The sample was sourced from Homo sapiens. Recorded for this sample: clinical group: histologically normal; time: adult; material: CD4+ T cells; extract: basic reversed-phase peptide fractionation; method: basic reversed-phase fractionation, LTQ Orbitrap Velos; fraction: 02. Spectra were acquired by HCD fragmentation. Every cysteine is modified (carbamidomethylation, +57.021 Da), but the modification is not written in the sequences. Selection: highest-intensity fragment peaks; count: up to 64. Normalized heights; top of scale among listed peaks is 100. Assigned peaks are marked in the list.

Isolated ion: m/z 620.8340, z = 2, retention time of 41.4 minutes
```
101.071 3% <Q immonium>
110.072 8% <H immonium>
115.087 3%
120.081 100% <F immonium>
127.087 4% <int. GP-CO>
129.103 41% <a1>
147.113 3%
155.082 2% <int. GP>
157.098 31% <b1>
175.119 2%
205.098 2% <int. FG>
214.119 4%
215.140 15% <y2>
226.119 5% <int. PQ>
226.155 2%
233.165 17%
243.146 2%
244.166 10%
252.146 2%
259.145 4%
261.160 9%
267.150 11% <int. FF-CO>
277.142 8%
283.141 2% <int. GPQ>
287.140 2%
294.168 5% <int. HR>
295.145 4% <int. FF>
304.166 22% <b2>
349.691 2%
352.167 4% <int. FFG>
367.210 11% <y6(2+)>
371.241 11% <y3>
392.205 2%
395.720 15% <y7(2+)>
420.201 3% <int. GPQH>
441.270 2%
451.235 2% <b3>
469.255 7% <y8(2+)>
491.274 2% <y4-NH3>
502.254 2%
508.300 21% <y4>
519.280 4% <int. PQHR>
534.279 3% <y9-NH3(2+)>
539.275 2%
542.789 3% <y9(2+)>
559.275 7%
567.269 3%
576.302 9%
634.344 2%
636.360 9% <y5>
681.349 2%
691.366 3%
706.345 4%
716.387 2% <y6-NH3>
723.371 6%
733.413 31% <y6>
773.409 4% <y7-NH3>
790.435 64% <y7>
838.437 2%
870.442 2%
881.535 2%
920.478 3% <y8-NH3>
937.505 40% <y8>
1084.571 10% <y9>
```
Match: [+43.0058]-LFFGPQHRPV, probability 0.99
PTMs: carbamylation on the N-terminus; Molecular formula: C59H85N17O13; Calculated mass: 1239.6513 Da; Mass error: +1.7 ppm; Bond coverage: 8 of 9; Taxon: Homo sapiens; Neutral mass: 1239.653 Da